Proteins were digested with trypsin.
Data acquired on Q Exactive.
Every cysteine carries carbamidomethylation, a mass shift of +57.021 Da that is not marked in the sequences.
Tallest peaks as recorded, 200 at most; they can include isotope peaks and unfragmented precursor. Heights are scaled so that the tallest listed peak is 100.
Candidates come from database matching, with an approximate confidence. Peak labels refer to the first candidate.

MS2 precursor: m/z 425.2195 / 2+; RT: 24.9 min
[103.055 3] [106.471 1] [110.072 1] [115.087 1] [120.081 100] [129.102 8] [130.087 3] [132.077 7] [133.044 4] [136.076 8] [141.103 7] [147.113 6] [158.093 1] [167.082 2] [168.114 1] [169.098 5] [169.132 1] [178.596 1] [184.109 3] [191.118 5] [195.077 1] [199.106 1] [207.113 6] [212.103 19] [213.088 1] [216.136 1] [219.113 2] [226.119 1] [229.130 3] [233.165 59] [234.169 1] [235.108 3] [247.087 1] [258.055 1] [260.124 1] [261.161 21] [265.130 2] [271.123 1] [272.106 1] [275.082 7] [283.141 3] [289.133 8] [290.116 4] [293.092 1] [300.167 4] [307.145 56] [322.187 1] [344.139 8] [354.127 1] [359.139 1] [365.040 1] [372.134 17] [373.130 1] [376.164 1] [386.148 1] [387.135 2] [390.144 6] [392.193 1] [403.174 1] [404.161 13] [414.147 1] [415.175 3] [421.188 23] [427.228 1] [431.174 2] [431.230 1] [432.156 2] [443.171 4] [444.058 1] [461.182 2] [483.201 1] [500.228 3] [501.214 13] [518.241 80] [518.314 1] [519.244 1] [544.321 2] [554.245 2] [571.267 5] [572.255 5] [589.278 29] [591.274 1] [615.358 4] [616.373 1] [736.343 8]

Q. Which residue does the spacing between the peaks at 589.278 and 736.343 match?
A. They sit 147.065 apart, and that matches phenylalanine (F) (residue mass 147.068).

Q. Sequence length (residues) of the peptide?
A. Number of residues: 7.

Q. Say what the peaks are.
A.
* 147.11 = y(1)+ +K
* 307.15 = y(2)+ +C
* 421.19 = y(3)+ +N
* 518.24 = y(4)+ +P
* 589.28 = y(5)+ +A
* 736.34 = y(6)+ +F
* 261.16 = b(2)+ +IF
* 129.10 = y(1)-H2O+
* 130.09 = y(1)-NH3+
* 289.13 = y(2)-H2O+
* 290.12 = y(2)-NH3+
* 403.17 = y(3)-H2O+
* 404.16 = y(3)-NH3+
* 500.23 = y(4)-H2O+
* 501.21 = y(4)-NH3+
* 572.26 = y(5)-NH3+
* 233.17 = a(2)+
* 141.10 = internal AP-CO
* 169.10 = internal AP
* 184.11 = internal PN-CO
* 191.12 = internal FA-CO
* 212.10 = internal PN
* 219.11 = internal FA
* 247.09 = internal NC-CO
* 275.08 = internal NC
* 283.14 = internal APN
* 372.13 = internal PNC
* 443.17 = internal APNC
* 120.08 = imm F
* 133.04 = imm C(cam)
* 234.17 = a(2)+ 13C
* 519.24 = y(4)+ 13C

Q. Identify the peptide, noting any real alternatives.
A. IFAPNCK [99%]

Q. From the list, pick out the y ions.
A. y1, y2, y3, y4, y5 and y6.

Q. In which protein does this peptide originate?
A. CoA-transferase subunit beta (gctB, A0A0B7GUQ3, Treponema phagedenis), residues 44 to 50; number of other genes with the same peptide: 1.

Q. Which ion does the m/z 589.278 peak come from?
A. The ion y(5)+ gives the peak at m/z 589.278; it corresponds to the last 5 residues (APNCK), charge 1+.